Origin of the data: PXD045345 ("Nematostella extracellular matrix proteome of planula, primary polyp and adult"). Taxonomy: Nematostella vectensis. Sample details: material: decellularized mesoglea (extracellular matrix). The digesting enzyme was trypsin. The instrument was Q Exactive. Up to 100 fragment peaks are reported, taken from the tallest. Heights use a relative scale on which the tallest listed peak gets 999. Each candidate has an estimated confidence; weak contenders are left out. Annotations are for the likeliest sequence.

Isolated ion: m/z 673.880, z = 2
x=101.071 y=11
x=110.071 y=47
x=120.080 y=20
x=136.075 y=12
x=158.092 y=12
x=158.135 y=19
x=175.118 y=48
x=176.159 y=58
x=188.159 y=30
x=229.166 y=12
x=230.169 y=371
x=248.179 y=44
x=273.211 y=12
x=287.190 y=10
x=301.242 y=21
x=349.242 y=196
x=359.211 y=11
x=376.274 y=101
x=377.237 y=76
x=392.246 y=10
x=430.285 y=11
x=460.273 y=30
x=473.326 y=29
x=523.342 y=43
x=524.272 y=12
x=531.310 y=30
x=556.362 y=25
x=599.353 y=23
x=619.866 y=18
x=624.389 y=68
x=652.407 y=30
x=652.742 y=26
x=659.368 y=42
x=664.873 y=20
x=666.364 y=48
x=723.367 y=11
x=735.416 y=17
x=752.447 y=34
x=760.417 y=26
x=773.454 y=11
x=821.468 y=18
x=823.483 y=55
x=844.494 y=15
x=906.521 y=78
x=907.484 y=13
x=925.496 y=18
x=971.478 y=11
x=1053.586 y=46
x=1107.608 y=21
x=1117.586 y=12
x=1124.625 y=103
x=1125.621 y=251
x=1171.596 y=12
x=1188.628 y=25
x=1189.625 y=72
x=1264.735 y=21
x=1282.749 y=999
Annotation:
- Q immonium, 101.07
- F immonium, 120.08
- whole tag, 230.17
- a1, 349.24
- y1, 376.27
- b1, 377.24
- b2-CH4SO, 460.27
- y2, 523.34
- b2, 524.27
- b3-CH4SO, 531.31
- y3, 624.39
- b4-CH4SO, 659.37
- parent-H2O++, 664.87
- b4, 723.37
- y4-NH3, 735.42
- y4, 752.45
- b5-CH4SO, 760.42
- y5, 823.48
- y6-CH4SO, 906.52
- b6-CH4SO, 907.48
- b6, 971.48
Hits:
#1 [+229.1629]-FM[+15.9949]AQTFK[+229.1629], probability 0.99
PTMs: a TMT 6/10/11-plex tag on the N-terminus, oxidation on M2 and a TMT 6/10/11-plex tag on K7
Species: Nematostella vectensis
Order taken from the database: none